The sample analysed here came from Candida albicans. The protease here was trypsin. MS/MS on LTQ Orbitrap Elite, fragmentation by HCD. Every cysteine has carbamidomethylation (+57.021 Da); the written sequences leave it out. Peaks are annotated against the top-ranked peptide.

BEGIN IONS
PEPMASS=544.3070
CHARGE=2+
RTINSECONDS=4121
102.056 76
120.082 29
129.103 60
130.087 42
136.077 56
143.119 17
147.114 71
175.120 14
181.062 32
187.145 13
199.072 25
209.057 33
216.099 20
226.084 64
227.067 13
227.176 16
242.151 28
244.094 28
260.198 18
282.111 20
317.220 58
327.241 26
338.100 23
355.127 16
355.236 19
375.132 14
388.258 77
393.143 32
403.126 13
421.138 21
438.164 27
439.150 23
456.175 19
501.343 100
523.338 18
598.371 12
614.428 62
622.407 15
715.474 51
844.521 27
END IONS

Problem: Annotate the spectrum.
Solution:
  501.343 y5
  388.258 y4
  102.056 a1
  147.114 y1
  226.084 b2-H2O
  614.428 y6
  129.103 y1-H2O
  317.220 y3
  715.474 y7
  130.087 y1-NH3
  242.151 int(LAG)
  244.094 b2
  844.521 y8
  216.099 a2
  355.236 int(ILAG)
  456.175 b4-H2O
  260.198 y2
  355.127 b3-H2O
  227.176 int(IL)
  227.067 b2-NH3

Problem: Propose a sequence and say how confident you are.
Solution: ENETILAGIK (0.99)

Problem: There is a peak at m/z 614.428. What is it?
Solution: m/z 614.428 corresponds to y6, i.e. the last 6 residues (ILAGIK), charge 1+.

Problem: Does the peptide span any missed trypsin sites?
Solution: Count: 0.

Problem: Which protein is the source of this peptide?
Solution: Vacuolar protein 8 (VAC8, Q59MN0), residues 509 to 518.

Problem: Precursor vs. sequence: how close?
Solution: The m/z calculates to 544.3033, so the error is +6.8 ppm.